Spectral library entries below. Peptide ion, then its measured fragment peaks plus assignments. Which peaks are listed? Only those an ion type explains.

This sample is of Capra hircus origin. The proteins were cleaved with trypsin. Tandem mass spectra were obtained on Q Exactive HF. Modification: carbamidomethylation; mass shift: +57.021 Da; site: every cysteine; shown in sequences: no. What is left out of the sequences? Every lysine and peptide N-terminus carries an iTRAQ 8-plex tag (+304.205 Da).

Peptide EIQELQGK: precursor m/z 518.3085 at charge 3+
- m/z:434.25 | intensity:100 | label:b1
- m/z:101.07 | intensity:45 | label:imm. Q
- m/z:547.33 | intensity:39 | label:b2
- m/z:508.34 | intensity:36 | label:y2
- m/z:451.31 | intensity:31 | label:y1
- m/z:804.43 | intensity:31 | label:b4
- m/z:675.39 | intensity:29 | label:b3
- m/z:102.05 | intensity:25 | label:imm. E
- m/z:305.21 | intensity:16 | label:whole tag
- m/z:619.37 | intensity:12 | label:y3-NH3
- m/z:776.44 | intensity:10 | label:a4
- m/z:636.40 | intensity:8 | label:y3
- m/z:406.26 | intensity:7 | label:a1
- m/z:647.40 | intensity:5 | label:a3
- m/z:618.39 | intensity:5 | label:y3-H2O
- m/z:529.32 | intensity:4 | label:b2-H2O
- m/z:226.16 | intensity:3 | label:y1++
Certainty: almost certain

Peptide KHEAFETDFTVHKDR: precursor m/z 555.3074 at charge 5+
- m/z:369.26 | intensity:100 | label:b1++
- m/z:110.07 | intensity:89 | label:imm. H
- m/z:335.21 | intensity:73 | label:b3+++
- m/z:358.89 | intensity:43 | label:b4+++
- m/z:437.79 | intensity:41 | label:b2++
- m/z:292.19 | intensity:39 | label:b2+++
- m/z:175.12 | intensity:28 | label:y1
- m/z:502.31 | intensity:26 | label:b3++
- m/z:102.05 | intensity:23 | label:imm. E
- m/z:430.25 | intensity:22 | label:y4++
- m/z:537.83 | intensity:21 | label:b4++
- m/z:603.85 | intensity:21 | label:y7++
- m/z:530.31 | intensity:16 | label:y6++
- m/z:859.50 | intensity:14 | label:y4
- m/z:479.79 | intensity:12 | label:y5++
- m/z:711.89 | intensity:12 | label:y9++
- m/z:305.21 | intensity:11 | label:whole tag
- m/z:661.36 | intensity:10 | label:y8++
- m/z:783.92 | intensity:9 | label:b8++
- m/z:722.44 | intensity:8 | label:y3
- m/z:776.41 | intensity:7 | label:y10++
- m/z:611.36 | intensity:6 | label:b5++
- m/z:249.12 | intensity:6 | label:int FT
- m/z:675.88 | intensity:6 | label:b6++
- m/z:277.12 | intensity:6 | label:int FE
- m/z:267.11 | intensity:5 | label:int HE
- m/z:290.15 | intensity:5 | label:y2
- m/z:287.17 | intensity:5 | label:y4+++
- m/z:767.40 | intensity:5 | label:y10-H2O++
- m/z:958.58 | intensity:5 | label:y5
- m/z:1059.62 | intensity:5 | label:y6
- m/z:450.92 | intensity:5 | label:b6+++
- m/z:737.51 | intensity:4 | label:b1
- m/z:361.73 | intensity:4 | label:y3++
Certainty: almost certain